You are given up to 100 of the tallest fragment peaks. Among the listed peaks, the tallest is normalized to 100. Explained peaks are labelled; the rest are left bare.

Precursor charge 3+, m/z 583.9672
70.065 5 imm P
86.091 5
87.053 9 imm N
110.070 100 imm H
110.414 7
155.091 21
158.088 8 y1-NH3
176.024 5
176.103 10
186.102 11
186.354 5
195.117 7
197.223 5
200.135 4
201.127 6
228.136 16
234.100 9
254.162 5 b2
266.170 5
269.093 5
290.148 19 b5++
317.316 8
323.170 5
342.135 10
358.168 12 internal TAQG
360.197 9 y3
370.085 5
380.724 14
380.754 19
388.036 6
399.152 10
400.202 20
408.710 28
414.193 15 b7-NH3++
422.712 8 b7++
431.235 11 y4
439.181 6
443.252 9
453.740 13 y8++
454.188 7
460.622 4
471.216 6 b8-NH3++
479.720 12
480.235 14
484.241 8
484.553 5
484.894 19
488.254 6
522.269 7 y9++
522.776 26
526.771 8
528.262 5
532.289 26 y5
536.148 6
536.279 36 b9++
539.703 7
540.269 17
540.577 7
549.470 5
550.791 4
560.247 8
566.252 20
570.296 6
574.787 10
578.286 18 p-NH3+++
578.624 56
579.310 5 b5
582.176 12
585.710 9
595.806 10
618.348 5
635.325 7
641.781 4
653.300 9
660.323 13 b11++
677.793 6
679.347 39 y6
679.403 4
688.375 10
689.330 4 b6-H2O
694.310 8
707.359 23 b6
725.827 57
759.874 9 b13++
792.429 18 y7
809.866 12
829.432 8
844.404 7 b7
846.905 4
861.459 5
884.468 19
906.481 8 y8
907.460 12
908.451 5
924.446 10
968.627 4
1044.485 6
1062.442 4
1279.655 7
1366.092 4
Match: RPNPNQHNIFTAQGR
Estimated confidence: near certain, 99%
Mods: none
Formula: C74H116N28O22
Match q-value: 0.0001
Measured neutral mass: 1748.880 Da
Residues whose order the peaks leave open: R1-P2, N3-N5, G14-R15

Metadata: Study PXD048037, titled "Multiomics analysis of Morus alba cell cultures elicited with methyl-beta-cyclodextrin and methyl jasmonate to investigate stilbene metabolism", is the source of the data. The specimen is from Morus alba. Experimental condition: material: suspension culture cells; extract: total protein, phenol extraction, tryptic digest. Proteins were subjected to digestion with trypsin. Acquisition details: instrument 6550 iFunnel Q-TOF LC/MS, fragmentation CID.